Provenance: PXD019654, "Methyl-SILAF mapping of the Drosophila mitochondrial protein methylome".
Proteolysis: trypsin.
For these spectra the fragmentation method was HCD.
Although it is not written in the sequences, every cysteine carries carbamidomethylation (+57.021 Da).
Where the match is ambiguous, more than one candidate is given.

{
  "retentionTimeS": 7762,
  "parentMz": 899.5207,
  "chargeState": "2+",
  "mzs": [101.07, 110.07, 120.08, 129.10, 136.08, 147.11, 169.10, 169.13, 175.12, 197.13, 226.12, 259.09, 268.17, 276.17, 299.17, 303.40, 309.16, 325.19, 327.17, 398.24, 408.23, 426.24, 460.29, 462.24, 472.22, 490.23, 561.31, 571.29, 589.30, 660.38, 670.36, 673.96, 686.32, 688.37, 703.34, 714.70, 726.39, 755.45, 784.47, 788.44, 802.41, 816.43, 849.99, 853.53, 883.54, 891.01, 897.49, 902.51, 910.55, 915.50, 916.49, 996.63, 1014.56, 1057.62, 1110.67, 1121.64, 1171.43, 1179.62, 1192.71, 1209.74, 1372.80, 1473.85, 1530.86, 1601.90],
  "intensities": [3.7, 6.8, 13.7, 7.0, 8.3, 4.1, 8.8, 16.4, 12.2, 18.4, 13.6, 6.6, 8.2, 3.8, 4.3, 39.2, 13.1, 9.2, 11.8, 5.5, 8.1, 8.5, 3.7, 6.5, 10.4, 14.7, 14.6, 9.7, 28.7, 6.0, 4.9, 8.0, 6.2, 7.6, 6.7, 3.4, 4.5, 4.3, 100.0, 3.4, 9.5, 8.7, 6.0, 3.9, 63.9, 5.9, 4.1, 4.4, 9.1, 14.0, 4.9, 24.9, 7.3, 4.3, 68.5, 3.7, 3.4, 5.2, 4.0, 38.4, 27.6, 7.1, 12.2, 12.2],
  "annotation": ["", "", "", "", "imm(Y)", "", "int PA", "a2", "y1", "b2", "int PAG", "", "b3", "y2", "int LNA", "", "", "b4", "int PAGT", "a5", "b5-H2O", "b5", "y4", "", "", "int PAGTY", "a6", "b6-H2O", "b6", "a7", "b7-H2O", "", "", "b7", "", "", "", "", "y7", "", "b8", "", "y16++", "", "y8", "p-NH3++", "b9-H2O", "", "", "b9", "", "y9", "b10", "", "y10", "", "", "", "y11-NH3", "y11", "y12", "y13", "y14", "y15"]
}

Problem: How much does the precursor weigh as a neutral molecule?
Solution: Result 1797.027 Da; calc: (m/z − 1.00728) × 2.

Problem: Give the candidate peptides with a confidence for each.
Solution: VPAGTYVNIVPLNALTR
Reliability: almost certain

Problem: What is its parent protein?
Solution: Probable cytochrome P450 12a4, mitochondrial (Cyp12a4, Q9VE00), residues 417 to 433.